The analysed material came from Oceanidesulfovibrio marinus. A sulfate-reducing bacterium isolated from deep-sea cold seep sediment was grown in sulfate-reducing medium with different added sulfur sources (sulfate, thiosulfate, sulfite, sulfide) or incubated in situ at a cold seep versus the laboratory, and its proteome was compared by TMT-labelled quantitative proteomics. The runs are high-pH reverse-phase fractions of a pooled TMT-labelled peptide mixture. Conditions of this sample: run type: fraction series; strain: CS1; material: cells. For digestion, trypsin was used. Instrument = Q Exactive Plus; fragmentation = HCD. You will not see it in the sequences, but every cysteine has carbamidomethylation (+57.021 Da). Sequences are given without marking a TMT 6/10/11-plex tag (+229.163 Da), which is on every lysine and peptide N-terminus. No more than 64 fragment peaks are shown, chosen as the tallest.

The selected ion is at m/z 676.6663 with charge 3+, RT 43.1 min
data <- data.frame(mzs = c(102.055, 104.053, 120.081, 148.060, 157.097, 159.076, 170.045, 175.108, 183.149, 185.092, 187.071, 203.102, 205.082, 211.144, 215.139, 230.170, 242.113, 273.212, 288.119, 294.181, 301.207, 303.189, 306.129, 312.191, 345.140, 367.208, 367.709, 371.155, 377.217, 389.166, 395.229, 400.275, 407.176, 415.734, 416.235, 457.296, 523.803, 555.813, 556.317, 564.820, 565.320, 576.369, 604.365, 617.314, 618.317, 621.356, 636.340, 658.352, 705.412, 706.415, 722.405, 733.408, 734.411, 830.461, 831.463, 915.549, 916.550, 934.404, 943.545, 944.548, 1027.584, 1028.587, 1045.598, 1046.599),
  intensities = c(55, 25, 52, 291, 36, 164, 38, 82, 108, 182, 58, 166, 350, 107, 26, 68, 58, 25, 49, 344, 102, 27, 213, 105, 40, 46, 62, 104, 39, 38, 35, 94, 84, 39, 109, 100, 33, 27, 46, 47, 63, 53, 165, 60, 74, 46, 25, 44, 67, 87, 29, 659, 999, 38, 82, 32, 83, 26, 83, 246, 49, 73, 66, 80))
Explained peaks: 102.055 is imm E, 104.053 is imm M, 230.170 is cleaved tag, 621.356 is y4+, 722.405 is y5+, 934.404 is b6+
Peptide: DMAEEEMGALTGGMK (low)
Probable second peptide in the scan: AVGFEPLTTGE (2+, m/z 675.36): 148.060 is y1+, 205.082 is y2+, 306.129 is y3+, 400.275 is b2+, 407.176 is y4+, 457.296 is b3+, 604.365 is b4+, 617.314 is y6+, 733.408 is b5+, 830.461 is b6+, 943.545 is b7+